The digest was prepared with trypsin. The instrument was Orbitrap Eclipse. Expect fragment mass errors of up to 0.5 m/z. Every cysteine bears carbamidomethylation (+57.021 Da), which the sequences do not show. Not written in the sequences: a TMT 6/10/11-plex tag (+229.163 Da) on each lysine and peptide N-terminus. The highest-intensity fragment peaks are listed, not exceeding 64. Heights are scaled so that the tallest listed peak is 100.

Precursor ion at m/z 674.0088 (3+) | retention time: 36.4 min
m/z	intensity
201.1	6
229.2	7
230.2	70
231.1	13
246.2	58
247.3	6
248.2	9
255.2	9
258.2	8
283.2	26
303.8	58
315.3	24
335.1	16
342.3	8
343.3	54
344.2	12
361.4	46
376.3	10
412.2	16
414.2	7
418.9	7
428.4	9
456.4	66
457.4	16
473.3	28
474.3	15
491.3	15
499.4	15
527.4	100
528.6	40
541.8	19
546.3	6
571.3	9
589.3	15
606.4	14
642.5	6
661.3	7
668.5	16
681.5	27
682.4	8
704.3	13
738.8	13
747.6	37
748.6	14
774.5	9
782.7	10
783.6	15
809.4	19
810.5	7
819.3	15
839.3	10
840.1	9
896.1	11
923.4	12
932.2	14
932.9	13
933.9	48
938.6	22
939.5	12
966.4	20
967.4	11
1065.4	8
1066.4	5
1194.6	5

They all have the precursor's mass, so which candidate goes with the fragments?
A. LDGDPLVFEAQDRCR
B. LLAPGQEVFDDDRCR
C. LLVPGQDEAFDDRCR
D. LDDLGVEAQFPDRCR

Option: B; peptide: LLAPGQEVFDDDRCR. Ion types: b and y; matched: 10 for A, 18 for B, 12 for C and 9 for D.

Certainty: very high, 99%
Peak assignments: 527.4 [b3], 456.4 [b2], 246.2 [y3++], 303.8 [y4++], 343.3 [b1], 361.4 [y5++], 747.6 [y12++], 473.3 [y3-H2O], 681.5 [b5], 315.3 [a1], 938.6 [b7], 966.4 [y7-NH3], 809.4 [b6], 541.8 [y8++], 335.1 [y2], 457.4 [b2 isotope], 819.3 [y6-NH3], 499.4 [a3], 491.3 [y3], 704.3 [y5-NH3], 939.5 [b7 isotope], 923.4 [b14++], 967.4 [y7-NH3 isotope], 839.3 [y14++], 428.4 [a2], 682.4 [b5 isotope], 1065.4 [y8-NH3], 810.5 [b6 isotope], 418.9 [y6++], 661.3 [y10-H2O++], 1066.4 [y8-NH3 isotope], 1194.6 [y9-NH3]